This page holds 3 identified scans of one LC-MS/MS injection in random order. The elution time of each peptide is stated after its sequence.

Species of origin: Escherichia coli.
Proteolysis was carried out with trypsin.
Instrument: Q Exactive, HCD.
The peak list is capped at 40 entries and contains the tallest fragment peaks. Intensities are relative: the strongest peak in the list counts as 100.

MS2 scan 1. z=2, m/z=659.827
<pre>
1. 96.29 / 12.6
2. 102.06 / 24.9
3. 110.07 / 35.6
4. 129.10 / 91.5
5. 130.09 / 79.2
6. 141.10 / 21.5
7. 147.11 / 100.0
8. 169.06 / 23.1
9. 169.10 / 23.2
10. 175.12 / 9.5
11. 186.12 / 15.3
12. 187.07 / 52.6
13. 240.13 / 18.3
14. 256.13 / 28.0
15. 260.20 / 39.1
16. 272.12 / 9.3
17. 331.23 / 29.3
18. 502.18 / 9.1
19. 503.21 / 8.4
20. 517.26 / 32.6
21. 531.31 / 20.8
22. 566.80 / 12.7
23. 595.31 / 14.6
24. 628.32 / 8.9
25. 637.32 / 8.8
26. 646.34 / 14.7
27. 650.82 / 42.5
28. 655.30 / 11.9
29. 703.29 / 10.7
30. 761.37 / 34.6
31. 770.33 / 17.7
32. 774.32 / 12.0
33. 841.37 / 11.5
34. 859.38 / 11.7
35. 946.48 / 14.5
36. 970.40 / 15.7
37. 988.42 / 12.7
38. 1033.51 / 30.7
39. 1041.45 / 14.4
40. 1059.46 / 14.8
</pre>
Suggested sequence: EGVSK(+57.02)DDAEALK
Est. probability: 90%
Peak labels: {"y1": 147.11, "y1-H2O": 129.10, "y1-NH3": 130.09, "b2": 187.07, "parent-H2O++": 650.82, "y2": 260.20, "y7": 761.37, "y9++": 517.26, "y9": 1033.51, "y3": 331.23, "a1": 102.06, "b2-H2O": 169.06, "y5": 531.31, "b7-H2O": 770.33, "b9-H2O": 970.40, "b10": 1059.46, "y6": 646.34, "y11++": 595.31, "y8": 946.48, "b10-H2O": 1041.45, "b9": 988.42, "y10++": 566.80, "b6-H2O": 655.30, "b8": 859.38, "b8-H2O": 841.37, "internal AEA": 272.12, "internal SK(+57.02)DD": 503.21}
Recorded at 20.2 min

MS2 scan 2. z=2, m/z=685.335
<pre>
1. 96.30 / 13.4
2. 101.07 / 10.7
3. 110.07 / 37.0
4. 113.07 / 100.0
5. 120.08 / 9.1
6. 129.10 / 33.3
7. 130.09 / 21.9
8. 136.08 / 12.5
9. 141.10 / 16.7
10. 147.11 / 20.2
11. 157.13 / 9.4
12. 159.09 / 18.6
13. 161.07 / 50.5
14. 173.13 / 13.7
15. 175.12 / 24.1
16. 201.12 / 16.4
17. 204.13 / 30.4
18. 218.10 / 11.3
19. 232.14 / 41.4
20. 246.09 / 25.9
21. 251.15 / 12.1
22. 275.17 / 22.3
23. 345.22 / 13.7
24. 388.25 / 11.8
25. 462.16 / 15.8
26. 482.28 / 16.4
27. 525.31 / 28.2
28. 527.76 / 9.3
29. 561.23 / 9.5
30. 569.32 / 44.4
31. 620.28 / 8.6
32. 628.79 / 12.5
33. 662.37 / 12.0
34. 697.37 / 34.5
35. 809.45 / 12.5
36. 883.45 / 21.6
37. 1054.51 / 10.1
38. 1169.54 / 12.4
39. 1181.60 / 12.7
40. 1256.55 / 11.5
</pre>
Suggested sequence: ISN(+0.98)GNWQSHIGR
Est. probability: 99%
Peak labels: {"y5": 569.32, "y2": 232.14, "imm H": 110.07, "y6": 697.37, "y1": 175.12, "y7": 883.45, "imm W": 159.09, "y4": 482.28, "b2": 201.12, "y3": 345.22, "a2": 173.13, "y11++": 628.79, "y10": 1169.54, "internal HI": 251.15, "imm Q": 101.07, "y9": 1054.51, "y9++": 527.76, "y11-NH3++": 620.28}
Recorded at 27.7 min

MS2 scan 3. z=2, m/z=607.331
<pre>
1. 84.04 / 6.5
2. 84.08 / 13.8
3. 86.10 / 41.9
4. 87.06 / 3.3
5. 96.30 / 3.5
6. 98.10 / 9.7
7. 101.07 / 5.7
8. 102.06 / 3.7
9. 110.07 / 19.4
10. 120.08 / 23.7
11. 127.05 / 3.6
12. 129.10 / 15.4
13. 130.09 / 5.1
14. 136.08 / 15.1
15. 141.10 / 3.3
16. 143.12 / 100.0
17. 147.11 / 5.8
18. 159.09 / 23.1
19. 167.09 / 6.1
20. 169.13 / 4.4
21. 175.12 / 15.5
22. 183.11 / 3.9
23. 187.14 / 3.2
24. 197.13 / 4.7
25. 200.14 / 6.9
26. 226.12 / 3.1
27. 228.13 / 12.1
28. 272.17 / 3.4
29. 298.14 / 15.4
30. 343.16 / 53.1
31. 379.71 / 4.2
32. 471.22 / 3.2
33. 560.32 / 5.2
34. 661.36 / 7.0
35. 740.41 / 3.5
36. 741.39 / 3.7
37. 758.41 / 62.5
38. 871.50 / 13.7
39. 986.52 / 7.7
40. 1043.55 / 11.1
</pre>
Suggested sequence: (+57.02)-LGDLPTSGQIR
Est. probability: 90%
Peak labels: {"a1": 143.12, "y7": 758.41, "b3": 343.16, "imm L/I": 86.10, "y1": 175.12, "y8": 871.50, "b2": 228.13, "y10": 1043.55, "y9": 986.52, "y6": 661.36, "a2": 200.14, "imm Q-NH3": 84.04, "imm Q": 101.07, "y5": 560.32, "y7++": 379.71, "y7-H2O": 740.41, "internal PTSGQ": 471.22}
Recorded at 39.5 min